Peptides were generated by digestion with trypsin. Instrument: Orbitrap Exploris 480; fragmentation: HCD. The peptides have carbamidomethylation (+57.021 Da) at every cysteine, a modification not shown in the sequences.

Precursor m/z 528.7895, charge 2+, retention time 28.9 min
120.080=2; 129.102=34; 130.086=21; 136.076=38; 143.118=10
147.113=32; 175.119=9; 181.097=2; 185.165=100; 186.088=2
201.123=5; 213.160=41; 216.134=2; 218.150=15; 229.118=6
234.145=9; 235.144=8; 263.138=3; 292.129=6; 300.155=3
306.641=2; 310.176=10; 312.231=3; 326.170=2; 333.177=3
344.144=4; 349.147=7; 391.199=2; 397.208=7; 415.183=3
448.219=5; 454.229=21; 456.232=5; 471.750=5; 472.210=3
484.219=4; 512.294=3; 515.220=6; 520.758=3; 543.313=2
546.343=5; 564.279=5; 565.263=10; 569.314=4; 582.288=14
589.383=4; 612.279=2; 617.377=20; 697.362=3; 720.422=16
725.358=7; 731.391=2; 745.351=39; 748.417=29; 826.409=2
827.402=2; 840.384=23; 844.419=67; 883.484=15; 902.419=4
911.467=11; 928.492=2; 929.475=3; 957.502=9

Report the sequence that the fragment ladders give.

A neutral mass of 1055.564 Da follows from the precursor at m/z 528.7895 with charge 2+.

y series from the C-terminal end, starting value H2O + H+ (19.018):
y1 147.113: +128.095 = K
y2 234.145: +87.032 = S
y3 397.208: +163.063 = Y
y4 454.229: +57.021 = G
y5 582.288: +128.059 = Q
y6 745.351: +163.063 = Y
y7 844.419: +99.068 = V
y8 957.502: +113.083 = L/I
Step from the final y ion to the whole peptide (MH+): 99.07 = V

Start at 1.007 (a proton) and follow the b series from the N-terminus:
b2 213.160: +212.153 = a gap that could be L/I + V
b3 312.231: +99.071 = V

Match: VIVYQGYSK, calculated mass 1055.565 Da. The mass differences alone cannot distinguish L from I.

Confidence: 0.99
Explained peaks:
m/z 129.102: y(1)-H2O
m/z 130.086: y(1)-NH3
m/z 136.076: immonium Y
m/z 147.113: y(1)
m/z 185.165: a(2)
m/z 186.088: internal-QG
m/z 213.160: b(2)
m/z 216.134: y(2)-H2O
m/z 234.145: y(2)
m/z 235.144: internal-VY-CO
m/z 263.138: internal-VY
m/z 292.129: internal-YQ
m/z 312.231: b(3)
m/z 391.199: internal-VYQ
m/z 397.208: y(3)
m/z 448.219: internal-VYQG
m/z 454.229: y(4)
m/z 564.279: y(5)-H2O
m/z 565.263: y(5)-NH3
m/z 582.288: y(5)
m/z 745.351: y(6)
m/z 826.409: y(7)-H2O
m/z 844.419: y(7)
m/z 957.502: y(8)